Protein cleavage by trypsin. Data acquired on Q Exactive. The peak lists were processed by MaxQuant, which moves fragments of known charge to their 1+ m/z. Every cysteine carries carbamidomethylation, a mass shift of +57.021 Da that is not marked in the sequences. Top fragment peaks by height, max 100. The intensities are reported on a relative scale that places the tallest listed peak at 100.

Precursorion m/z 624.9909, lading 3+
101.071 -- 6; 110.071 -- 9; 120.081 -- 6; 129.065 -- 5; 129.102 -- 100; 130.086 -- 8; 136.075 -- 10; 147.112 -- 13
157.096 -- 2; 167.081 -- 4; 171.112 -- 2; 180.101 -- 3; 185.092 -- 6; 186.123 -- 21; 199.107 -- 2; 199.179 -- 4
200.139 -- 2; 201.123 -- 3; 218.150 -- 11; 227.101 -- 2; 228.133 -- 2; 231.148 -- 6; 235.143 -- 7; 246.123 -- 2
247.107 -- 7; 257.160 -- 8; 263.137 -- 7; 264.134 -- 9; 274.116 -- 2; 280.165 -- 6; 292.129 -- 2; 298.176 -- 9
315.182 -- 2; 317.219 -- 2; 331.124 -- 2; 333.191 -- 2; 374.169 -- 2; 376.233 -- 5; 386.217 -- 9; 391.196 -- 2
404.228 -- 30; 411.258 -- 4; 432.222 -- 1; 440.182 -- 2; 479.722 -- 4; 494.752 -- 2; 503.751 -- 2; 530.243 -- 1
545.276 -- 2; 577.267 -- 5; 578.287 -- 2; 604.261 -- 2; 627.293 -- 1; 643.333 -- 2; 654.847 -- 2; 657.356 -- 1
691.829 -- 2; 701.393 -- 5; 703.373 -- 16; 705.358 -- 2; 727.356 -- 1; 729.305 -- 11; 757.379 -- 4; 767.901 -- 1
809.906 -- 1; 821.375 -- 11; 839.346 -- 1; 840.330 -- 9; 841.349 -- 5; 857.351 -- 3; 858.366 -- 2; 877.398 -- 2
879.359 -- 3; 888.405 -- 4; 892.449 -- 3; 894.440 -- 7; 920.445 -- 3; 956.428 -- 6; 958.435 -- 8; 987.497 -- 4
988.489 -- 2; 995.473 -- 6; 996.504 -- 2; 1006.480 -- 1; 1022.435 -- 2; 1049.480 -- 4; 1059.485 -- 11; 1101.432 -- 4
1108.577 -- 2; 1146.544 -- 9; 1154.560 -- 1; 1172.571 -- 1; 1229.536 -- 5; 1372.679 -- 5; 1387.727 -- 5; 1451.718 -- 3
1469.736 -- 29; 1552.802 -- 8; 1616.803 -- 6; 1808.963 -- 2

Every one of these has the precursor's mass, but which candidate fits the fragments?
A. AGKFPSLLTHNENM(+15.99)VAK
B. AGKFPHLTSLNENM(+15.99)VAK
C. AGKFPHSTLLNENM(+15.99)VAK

Pick A, AGKFPSLLTHNENM(+15.99)VAK. Ion matches (b and y): 19 for A, 12 for B and 12 for C.

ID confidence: confident
Assignments: 147.112 [y1], 218.150 [y2], 317.219 [y3], 578.287 [y5], 821.375 [y7], 958.435 [y8], 479.722 [y8²⁺], 1059.485 [y9], 530.243 [y9²⁺], 1172.571 [y10], 643.333 [y11²⁺], 1372.679 [y12], 1469.736 [y13], 1616.803 [y14], 129.065 [b2], 257.160 [b3], 404.228 [b4], 701.393 [b7], 705.358 [b13²⁺], 129.102 [y1-H2O], 130.086 [y1-NH3], 200.139 [y2-H2O], 201.123 [y2-NH3], 757.379 [y7-CH4SO], 894.440 [y8-CH4SO], 1108.577 [y10-CH4SO], 1154.560 [y10-H2O], 1451.718 [y13-H2O], 1552.802 [y14-CH4SO], 892.449 [y16-H2O²⁺], 120.081 [b3-H2O²⁺], 386.217 [b4-H2O], 101.071 [a2], 376.233 [a4], 280.165 [PSL-H2O internal], 298.176 [PSL internal], 333.191 [GKF internal], 411.258 [PSLL internal], 110.071 [imm H]